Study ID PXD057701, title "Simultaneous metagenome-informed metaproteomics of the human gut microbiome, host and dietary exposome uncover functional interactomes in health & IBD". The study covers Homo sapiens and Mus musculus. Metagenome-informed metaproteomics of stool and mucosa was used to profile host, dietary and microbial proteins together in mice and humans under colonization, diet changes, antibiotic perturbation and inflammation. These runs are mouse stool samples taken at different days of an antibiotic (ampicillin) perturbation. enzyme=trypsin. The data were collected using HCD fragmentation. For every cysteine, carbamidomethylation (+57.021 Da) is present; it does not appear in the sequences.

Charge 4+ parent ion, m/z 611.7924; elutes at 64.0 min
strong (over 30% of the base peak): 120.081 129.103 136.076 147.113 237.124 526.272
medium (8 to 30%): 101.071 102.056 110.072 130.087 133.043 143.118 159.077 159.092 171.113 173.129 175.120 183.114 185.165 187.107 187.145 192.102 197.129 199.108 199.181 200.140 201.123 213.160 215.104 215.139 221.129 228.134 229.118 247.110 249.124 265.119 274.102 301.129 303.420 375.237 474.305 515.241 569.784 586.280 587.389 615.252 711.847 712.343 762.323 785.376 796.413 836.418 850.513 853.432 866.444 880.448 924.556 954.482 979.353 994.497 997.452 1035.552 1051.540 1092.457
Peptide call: YHGEQFCGLLTSPTGPLAACHK, confident, 99%
Modifications: only the fixed ones
Theoretical neutral mass: 2443.1413 Da
Precursor error: -0.3 ppm
Explained intensity: 44%
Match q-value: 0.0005
Taxon: Mus musculus
Order taken from the database: Y1-H2, G3-Q5, C7-L9, L10-T11, P16-L17, A19-H21
What each peak is: 101.071 -> imm Q, 102.056 -> imm E, 110.072 -> imm H, 120.081 -> imm F, 129.103 -> y1-H2O, 130.087 -> y1-NH3, 133.043 -> imm C(cam), 136.076 -> imm Y, 147.113 -> y1, 301.129 -> b2, 515.241 -> y4, 526.272 -> y10++, 569.784 -> y11++, 586.280 -> y5, 615.252 -> b5, 762.323 -> b6, 796.413 -> y7, 836.418 -> y8-NH3, 853.432 -> y8, 954.482 -> y9, 1051.540 -> y10, 1092.457 -> b9